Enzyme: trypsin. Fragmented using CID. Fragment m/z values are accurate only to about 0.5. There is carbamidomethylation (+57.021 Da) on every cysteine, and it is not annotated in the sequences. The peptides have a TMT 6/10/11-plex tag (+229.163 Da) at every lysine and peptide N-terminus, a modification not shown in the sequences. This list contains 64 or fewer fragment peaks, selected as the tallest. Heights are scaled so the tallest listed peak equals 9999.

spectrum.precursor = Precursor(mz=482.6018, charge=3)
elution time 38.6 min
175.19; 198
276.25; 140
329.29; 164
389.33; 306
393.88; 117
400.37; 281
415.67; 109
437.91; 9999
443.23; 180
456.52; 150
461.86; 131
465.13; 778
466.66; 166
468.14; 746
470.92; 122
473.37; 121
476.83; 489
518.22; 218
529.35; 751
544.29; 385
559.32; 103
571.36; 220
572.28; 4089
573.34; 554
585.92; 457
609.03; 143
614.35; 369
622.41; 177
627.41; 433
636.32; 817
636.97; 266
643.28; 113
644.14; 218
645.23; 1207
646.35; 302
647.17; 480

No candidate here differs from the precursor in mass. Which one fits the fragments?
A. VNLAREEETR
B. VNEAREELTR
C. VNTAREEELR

VNEAREELTR, labeled B. Matches among the b and y ions: 9 for A, 16 for B and 6 for C.

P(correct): 99%
Annotation: 389.33 (y3 +LTR); 518.22 (y4 +E); 647.17 (y5 +E); 437.91 (y7^2 +AR); 572.28 (b3 +VNE); 400.37 (b5^2 +AR); 529.35 (b7^2 +EE); 585.92 (b8^2 +L); 636.32 (b9^2 +T); 544.29 (a3); 573.34 (b3 iso1)